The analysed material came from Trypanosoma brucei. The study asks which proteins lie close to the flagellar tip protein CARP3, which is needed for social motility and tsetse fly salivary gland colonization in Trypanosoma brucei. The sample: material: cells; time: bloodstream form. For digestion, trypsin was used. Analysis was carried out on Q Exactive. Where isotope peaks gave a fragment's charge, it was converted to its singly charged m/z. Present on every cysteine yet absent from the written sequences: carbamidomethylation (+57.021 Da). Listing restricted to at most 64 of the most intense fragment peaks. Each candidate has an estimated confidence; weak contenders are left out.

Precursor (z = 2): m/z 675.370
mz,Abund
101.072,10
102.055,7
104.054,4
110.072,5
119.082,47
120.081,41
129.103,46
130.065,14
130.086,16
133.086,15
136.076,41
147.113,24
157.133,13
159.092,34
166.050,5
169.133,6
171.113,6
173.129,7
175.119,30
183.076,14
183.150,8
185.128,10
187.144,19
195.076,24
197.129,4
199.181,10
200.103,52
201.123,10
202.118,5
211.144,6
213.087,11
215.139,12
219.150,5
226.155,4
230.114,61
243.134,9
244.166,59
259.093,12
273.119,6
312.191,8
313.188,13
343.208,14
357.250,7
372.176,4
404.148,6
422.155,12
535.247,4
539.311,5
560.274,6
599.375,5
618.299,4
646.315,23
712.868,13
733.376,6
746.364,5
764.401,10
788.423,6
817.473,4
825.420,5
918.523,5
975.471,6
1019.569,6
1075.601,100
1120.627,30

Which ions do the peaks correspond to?
y1 +K 147.113 | y2 +P 244.166 | y3 +L 357.250 | y5 +EL 599.375 | y7 +FA 817.473 | y8 +T 918.523 | y9 +T 1019.569 | y10 +T 1120.627 | b2 +TQ 230.114 | y1-H2O 129.103 | y1-NH3 130.086 | y2-H2O 226.155 | b2-NH3 213.087 | b9-H2O 975.471 | a2 202.118 | imm Q 101.072 | imm E 102.055 | imm F 120.081

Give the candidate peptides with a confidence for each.
* TQTTTFAELLPK [secure]

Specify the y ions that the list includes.
y1, y2, y3, y5, y7, y8, y9 and y10.